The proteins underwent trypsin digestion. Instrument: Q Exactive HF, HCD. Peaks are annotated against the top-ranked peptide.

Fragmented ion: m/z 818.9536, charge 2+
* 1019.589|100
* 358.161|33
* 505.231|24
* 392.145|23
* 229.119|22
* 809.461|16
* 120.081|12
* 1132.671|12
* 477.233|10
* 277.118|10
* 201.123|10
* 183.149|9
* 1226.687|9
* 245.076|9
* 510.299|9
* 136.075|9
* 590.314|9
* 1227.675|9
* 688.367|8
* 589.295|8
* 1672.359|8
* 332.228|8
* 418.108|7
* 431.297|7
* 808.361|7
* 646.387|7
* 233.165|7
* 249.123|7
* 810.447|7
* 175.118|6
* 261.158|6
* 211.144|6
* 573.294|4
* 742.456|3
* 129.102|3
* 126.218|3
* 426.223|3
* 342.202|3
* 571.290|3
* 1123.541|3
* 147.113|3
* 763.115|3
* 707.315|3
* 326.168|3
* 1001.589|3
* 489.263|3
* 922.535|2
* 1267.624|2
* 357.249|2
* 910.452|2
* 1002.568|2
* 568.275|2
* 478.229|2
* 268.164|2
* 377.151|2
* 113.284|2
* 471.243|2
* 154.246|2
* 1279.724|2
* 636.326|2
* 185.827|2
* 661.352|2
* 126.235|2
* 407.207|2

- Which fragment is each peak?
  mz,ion
120.081,imm F
129.102,y1-H2O+
136.075,imm Y
147.113,y1+
183.149,internal-LP-CO
201.123,a2+
211.144,internal-LP
229.119,b2+
233.165,internal-FL-CO
245.076,internal-DE
249.123,internal-EF-CO
261.158,internal-FL
277.118,internal-EF
332.228,y2+
358.161,b3+
392.145,internal-DEF
431.297,y3+
477.233,a4+
478.229,internal-YSQV
505.231,b4+
510.299,y8++
589.295,internal-PIYSQ
646.387,y5+
688.367,internal-PIYSQV
809.461,y6+
810.447,p-NH3++
922.535,y7+
1001.589,y8-H2O+
1002.568,y8-NH3+
1019.589,y8+
1132.671,y9+
1279.724,y10+

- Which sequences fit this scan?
  LDEFLPIYSQVK(cam)K (90%)